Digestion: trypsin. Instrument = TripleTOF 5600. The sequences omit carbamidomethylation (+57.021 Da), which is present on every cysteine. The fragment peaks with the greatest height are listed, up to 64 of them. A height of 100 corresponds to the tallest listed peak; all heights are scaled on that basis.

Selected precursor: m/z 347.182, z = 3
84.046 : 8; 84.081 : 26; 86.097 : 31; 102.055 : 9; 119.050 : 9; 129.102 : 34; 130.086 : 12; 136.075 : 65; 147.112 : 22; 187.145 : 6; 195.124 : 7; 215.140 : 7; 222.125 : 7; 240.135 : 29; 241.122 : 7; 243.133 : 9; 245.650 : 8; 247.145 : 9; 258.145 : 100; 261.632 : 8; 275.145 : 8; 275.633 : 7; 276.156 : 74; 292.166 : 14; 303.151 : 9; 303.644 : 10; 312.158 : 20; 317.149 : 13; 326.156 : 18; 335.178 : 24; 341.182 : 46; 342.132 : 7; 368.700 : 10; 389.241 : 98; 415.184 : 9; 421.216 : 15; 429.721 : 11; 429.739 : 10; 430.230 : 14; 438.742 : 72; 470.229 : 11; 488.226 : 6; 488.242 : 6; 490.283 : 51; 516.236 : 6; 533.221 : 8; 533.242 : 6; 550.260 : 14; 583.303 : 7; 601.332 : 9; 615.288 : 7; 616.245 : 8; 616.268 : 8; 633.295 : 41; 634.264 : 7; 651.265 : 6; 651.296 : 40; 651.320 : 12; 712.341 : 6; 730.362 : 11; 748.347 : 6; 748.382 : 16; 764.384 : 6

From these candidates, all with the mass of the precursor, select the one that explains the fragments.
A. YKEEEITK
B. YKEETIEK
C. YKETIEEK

B
Count the b and y ions that match: 9 for A, 15 for B and 8 for C.

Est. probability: 99%
Labelled peaks: 258.145 y2-H2O; 389.241 y3; 276.156 y2; 438.742 y7²⁺; 136.075 imm. Y; 490.283 y4; 341.182 precursor-H2O³⁺; 633.295 b5-H2O; 651.296 b5; 129.102 y1-H2O; 86.097 imm. L/I; 84.081 imm. K-NH3; 147.112 y1; 326.156 b5²⁺; 748.382 y6; 421.216 b3; 550.260 b4; 430.230 y7-NH3²⁺; 292.166 b2; 317.149 b5-H2O²⁺; 130.086 y1-NH3; 730.362 y6-H2O; 429.739 y7-H2O²⁺; 102.055 imm. E; 243.133 internal IE; 533.221 b4-NH3; 84.046 imm. E-H2O; 245.650 y4²⁺; 275.633 b4²⁺; 634.264 b5-NH3; 195.124 y3²⁺; 215.140 internal TI; 187.145 internal TI-CO; 764.384 b6